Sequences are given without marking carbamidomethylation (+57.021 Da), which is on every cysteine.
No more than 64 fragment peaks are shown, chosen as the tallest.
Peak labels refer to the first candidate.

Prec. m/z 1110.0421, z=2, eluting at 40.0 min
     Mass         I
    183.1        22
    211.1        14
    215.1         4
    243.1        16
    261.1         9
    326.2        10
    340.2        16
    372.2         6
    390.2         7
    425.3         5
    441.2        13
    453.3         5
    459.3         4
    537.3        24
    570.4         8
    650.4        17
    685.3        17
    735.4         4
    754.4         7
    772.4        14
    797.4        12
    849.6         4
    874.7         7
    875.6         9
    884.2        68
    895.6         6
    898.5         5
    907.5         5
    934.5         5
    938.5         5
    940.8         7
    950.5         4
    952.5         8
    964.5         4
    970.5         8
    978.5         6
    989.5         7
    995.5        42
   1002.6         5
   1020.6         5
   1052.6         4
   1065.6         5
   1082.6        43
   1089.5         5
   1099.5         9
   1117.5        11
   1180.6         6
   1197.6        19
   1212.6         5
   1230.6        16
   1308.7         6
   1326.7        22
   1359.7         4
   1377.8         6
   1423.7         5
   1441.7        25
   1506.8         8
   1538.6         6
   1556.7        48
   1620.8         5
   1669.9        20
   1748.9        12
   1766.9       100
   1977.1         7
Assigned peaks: 261.1 y2 | 390.2 y3 | 537.3 y4 | 650.4 y5 | 797.4 y6 | 898.5 y7 | 995.5 y8 | 1082.6 y9 | 1197.6 y10 | 1326.7 y11 | 1441.7 y12 | 1556.7 y13 | 1669.9 y14 | 1766.9 y15 | 884.2 y15²⁺ | 1977.1 y17 | 243.1 b2 | 340.2 b3 | 453.3 b4 | 372.2 y3-H2O | 978.5 y8-NH3 | 1065.6 y9-NH3 | 1180.6 y10-NH3 | 1308.7 y11-H2O | 1423.7 y12-H2O | 1538.6 y13-H2O | 1748.9 y15-H2O | 875.6 b8-H2O | 215.1 a2 | 425.3 a4
Possible peptides: {"LEPLPLDDEDSPTFLFENK": "99%"}
PTMs: none; Molecular formula: C101H151N21O35; Theoretical neutral mass: 2218.0681 Da; Precursor mass error: +0.7 ppm; Matched intensity: 68%; Bonds covered: 16 of 18; Residues the ladder does not order: L1-E2, N18-K19

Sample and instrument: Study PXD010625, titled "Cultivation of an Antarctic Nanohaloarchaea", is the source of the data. Sample conditions: run type: fraction series; organism: Candidatus Nanohaloarchaeum antarcticus with Halorubrum lacusprofundi (enrichment co-culture); material: cells (whole cell protein extract); extract: SDS-PAGE gel slice, in-gel trypsin digest; fraction: gel slice 95-175 kDa. The sample was digested using trypsin. The mass spectrometer was Orbitrap Fusion Lumos. Fragment tolerance: 0.5 m/z.